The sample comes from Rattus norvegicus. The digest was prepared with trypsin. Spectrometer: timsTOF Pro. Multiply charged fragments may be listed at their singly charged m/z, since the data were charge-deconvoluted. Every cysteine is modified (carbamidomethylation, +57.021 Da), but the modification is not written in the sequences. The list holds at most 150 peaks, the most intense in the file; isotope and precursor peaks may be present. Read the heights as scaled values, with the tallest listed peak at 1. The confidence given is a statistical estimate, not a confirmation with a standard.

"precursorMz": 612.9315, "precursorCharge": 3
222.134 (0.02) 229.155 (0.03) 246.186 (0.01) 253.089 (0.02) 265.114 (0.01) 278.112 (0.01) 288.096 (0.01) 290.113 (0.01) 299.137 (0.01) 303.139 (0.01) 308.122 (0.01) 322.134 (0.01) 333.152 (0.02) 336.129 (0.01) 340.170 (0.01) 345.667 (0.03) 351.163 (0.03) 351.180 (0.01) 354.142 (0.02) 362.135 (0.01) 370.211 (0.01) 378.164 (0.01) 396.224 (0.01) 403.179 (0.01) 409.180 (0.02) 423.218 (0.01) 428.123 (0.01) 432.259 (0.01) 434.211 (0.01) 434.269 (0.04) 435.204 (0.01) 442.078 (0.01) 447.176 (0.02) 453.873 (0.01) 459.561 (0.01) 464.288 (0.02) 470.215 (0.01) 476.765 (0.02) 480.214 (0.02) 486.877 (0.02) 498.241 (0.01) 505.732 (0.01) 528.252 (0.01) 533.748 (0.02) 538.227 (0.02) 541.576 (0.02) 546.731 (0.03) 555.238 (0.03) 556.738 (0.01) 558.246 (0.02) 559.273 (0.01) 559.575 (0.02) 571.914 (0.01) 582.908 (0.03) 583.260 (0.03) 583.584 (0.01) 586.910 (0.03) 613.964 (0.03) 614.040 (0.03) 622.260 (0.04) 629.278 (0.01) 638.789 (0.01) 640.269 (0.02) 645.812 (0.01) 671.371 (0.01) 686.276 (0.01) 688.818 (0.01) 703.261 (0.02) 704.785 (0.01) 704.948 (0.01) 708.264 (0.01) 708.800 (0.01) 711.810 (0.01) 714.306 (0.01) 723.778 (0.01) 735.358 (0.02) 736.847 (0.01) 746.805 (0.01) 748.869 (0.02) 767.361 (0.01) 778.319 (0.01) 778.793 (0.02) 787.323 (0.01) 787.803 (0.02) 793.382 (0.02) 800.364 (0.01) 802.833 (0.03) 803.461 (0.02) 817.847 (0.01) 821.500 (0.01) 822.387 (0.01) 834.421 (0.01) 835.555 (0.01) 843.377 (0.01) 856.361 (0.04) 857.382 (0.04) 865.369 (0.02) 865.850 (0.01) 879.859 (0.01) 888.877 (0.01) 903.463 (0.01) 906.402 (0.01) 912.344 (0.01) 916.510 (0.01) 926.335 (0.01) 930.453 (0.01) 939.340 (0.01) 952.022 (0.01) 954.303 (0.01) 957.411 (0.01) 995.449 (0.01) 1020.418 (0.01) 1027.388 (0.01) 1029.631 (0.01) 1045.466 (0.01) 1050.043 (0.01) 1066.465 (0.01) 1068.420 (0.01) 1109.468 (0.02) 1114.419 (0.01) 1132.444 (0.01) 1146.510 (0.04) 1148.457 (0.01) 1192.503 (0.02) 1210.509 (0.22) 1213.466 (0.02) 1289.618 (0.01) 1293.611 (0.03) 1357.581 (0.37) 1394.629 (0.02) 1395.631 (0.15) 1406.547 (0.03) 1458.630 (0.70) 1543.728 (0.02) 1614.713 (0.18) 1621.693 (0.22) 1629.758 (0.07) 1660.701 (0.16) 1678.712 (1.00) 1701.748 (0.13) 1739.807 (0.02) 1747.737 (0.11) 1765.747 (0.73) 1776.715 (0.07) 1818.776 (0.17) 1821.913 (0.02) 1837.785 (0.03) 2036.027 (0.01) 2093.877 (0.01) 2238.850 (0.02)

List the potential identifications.
  ASGYTFTDYN(+0.98)M(+15.99)HWVK, probability 90%

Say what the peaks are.
229.155 -> y2-NH3 | 290.113 -> int SGY-H2O | 308.122 -> int SGY | 432.259 -> y3 | 555.238 -> y8++ | 787.803 -> b13-NH3++ | 802.833 -> y12-NH3++ | 1045.466 -> y8-CH4SO | 1109.468 -> y8 | 1146.510 -> y9-CH4SO | 1192.503 -> y9-H2O | 1210.509 -> y9 | 1357.581 -> y10 | 1394.629 -> y11-CH4SO | 1458.630 -> y11 | 1614.713 -> y13-CH4SO | 1621.693 -> y12 | 1660.701 -> y13-H2O | 1678.712 -> y13 | 1701.748 -> y14-CH4SO | 1747.737 -> y14-H2O | 1765.747 -> y14

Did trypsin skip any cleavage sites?
Zero missed sites.

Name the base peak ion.
The peak at m/z 1678.712 is assigned to y13, which represents the last 13 residues (GYTFTDYNMHWVK), charge 1+.

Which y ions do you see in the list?
y3, y8, y9, y10, y11, y12, y13 and y14.

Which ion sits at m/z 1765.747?
m/z 1765.747 is assigned as y14, that is, the last 14 residues (SGYTFTDYNMHWVK), charge 1+.